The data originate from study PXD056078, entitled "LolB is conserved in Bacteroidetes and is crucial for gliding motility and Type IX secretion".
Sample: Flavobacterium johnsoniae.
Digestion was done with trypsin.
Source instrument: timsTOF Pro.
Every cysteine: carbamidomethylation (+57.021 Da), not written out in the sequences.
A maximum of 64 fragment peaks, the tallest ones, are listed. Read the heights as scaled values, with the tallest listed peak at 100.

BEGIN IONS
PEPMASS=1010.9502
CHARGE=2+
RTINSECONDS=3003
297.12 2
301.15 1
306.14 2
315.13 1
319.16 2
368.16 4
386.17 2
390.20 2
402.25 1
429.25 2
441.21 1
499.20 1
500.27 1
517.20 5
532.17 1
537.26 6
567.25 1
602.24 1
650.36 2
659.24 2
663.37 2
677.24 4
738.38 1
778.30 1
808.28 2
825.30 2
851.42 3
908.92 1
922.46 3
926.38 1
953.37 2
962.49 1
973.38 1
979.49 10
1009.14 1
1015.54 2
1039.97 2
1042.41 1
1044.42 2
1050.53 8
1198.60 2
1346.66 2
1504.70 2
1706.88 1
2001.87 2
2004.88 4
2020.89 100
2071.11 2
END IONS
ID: EGQAMCFFAGANSIFAGDK
Posterior probability: 99%
PTMs: only the fixed ones | Chemical formula: C88H129N23O28S2 | Calculated monoisotopic mass: 2019.8819 Da | Mass error: +2.0 ppm | Intensity explained: 79% | Cleavages seen: 12 of 18 | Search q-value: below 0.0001 | Species: Flavobacterium johnsoniae
Peak annotations: 319.16 y3; 390.20 y4; 537.26 y5; 650.36 y6; 851.42 y8; 922.46 y9; 979.49 y10; 1050.53 y11; 1504.70 y14; 315.13 b3; 386.17 b4; 517.20 b5; 677.24 b6; 1042.41 b9; 301.15 y3-18; 908.92 y17-18^2; 297.12 b3-18; 368.16 b4-18; 499.20 b5-18; 659.24 b6-18; 953.37 b8-18; 2020.89 prec